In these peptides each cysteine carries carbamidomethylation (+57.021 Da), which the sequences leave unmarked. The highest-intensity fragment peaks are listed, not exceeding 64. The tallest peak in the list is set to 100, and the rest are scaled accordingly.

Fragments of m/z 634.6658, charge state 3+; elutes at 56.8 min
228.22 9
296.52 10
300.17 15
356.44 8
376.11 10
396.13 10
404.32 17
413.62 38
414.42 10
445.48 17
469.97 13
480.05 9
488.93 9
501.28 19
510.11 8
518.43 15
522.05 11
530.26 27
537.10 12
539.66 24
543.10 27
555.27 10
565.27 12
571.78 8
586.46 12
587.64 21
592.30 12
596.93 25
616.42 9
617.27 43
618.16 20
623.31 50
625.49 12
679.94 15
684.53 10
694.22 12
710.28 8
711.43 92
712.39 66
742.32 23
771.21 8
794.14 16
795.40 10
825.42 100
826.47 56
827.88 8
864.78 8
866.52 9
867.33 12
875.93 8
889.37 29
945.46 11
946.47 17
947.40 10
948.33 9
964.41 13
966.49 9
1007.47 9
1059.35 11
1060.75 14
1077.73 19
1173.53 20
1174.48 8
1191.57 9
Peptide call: EAYK[Label:13C(6)]DFFGINPISNFK[Label:13C(6)]
Certainty: 99%
Other candidates: none in contention
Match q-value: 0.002; Species: Mus musculus
Fragment matches: 300.17 = y2, 501.28 = y4, 711.43 = y6, 356.44 = y6(2+), 825.42 = y7, 413.62 = y7(2+), 469.97 = y8(2+), 571.78 = y10(2+), 964.41 = b8, 1191.57 = b10, 875.93 = b15(2+), 742.32 = b6-H2O, 946.47 = b8-H2O, 530.26 = b9-H2O(2+), 1173.53 = b10-H2O, 866.52 = b15-H2O(2+), 826.47 = y7 iso1, 947.40 = b8-H2O iso1, 1174.48 = b10-H2O iso1

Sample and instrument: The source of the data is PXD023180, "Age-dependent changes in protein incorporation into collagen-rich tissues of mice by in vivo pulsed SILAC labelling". Sample species: Mus musculus. Bone/cartilage: DTT/IAA, 4 M GuHCl, trypsin; plasma and cryomilled skin: urea/SDS extraction, methanol/chloroform precipitation, trypsin; C18 SPE. Nano-LC (50 cm EASY-Spray, 60 min gradient) on Orbitrap Fusion Lumos or Q Exactive HF. Experimental condition: treatment: pulsed SILAC heavy lysine diet. Peptides were generated by digestion with trypsin. The experiment used CID for fragmentation. Fragments were measured at unit resolution, so match them within 0.5 m/z.